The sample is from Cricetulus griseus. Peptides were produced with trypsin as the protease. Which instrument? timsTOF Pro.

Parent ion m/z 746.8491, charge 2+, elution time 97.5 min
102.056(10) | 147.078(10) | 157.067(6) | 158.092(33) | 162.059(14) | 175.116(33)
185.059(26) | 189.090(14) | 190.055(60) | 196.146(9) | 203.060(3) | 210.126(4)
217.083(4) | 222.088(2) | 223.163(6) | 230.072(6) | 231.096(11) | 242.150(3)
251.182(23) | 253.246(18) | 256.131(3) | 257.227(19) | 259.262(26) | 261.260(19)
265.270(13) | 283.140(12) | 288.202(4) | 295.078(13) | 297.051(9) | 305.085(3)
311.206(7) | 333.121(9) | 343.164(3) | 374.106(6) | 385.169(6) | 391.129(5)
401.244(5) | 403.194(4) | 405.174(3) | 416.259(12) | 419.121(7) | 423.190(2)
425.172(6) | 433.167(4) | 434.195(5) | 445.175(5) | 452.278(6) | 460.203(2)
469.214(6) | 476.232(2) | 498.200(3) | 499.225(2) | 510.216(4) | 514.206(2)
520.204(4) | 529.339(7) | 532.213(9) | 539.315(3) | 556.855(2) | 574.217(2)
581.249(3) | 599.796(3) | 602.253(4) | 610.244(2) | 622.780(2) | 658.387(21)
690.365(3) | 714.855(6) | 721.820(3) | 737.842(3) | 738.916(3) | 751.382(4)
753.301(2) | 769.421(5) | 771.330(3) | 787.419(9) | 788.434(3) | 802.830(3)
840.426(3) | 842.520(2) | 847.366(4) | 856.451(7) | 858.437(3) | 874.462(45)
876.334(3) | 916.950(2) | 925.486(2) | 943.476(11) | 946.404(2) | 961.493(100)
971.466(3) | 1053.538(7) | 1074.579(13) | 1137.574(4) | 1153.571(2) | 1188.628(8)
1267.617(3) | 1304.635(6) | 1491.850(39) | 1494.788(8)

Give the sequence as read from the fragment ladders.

Neutral precursor mass: 1491.684 Da, from m/z 746.8491 at charge 2+.

Start at 19.018 (water plus a proton) and follow the y series from the C-terminus:
y1 175.116: +156.098 = R
y2 288.202: +113.086 = L/I
y3 416.259: +128.057 = Q
y4 529.339: +113.080 = L/I
y5 658.387: +129.048 = E
y6 787.419: +129.032 = E
y7 874.462: +87.043 = S
y8 961.493: +87.031 = S
y9 1074.579: +113.086 = L/I
y10 1188.628: +114.049 = N
Last y ion to MH+: 304.06 = residues not identified by this step

b series, read from the N-terminus, starting from a proton (1.007):
b1 190.055: +189.048 = M(+15.99) with the terminal +42.01
b2 305.085: +115.030 = D
b3 419.121: +114.036 = N
b4 532.213: +113.092 = L/I

Sequence matched: (+42.01)-M(+15.99)DNLSSEEIQLR (theoretical mass 1491.688 Da). These steps cannot tell L from I.

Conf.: secure
Peak identities: 102.056 = imm E | 158.092 = y1-NH3 | 162.059 = a1 | 175.116 = y1 | 190.055 = b1 | 217.083 = internal-SE | 242.150 = internal-IQ | 288.202 = y2 | 305.085 = b2 | 391.129 = a3 | 416.259 = y3 | 419.121 = b3 | 514.206 = b4-H2O | 529.339 = y4 | 532.213 = b4 | 658.387 = y5 | 714.855 = prec-CH4SO^2 | 737.842 = prec-H2O^2 | 769.421 = y6-H2O | 787.419 = y6 | 856.451 = y7-H2O | 874.462 = y7 | 943.476 = y8-H2O | 961.493 = y8 | 1074.579 = y9 | 1188.628 = y10